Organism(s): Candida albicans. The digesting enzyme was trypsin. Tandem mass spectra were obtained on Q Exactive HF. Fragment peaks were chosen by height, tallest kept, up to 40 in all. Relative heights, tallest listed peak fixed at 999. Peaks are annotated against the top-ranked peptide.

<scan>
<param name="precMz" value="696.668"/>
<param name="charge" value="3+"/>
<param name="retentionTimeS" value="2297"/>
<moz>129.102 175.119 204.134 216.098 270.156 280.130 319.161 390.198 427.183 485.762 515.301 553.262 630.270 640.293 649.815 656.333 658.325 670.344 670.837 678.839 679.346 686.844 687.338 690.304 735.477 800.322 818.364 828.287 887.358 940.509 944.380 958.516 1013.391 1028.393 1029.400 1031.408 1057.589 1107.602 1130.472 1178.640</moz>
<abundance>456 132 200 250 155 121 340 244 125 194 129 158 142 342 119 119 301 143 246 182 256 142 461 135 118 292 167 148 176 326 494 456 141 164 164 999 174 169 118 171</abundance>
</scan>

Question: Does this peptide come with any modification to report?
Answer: Yes, it has carbamidomethylation on C15 and deamidation on N19.

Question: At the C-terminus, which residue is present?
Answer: It is lysine (K).

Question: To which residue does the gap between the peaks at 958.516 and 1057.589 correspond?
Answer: The separation is 99.073, consistent with valine (V) at residue mass 99.068.

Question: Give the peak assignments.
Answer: 204.134: y2 | 319.161: y3 | 390.198: y4 | 553.262: y5 | 640.293: y6 | 800.322: y7 | 887.358: y8 | 944.380: y9 | 1031.408: y10 | 1130.472: y11 | 958.516: b10 | 1057.589: b11 | 129.102: y1-H2O | 1013.391: y10-H2O | 940.509: b10-H2O

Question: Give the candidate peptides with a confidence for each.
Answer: VKIVGESGSTVSGSC(+57.02)SYAN(+0.98)GK (0.98)

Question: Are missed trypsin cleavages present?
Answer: The peptide has 1, after K2.

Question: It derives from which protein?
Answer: Secreted beta-glucosidase SUN41 (SUN41, Q59NP5), residues 374 to 394.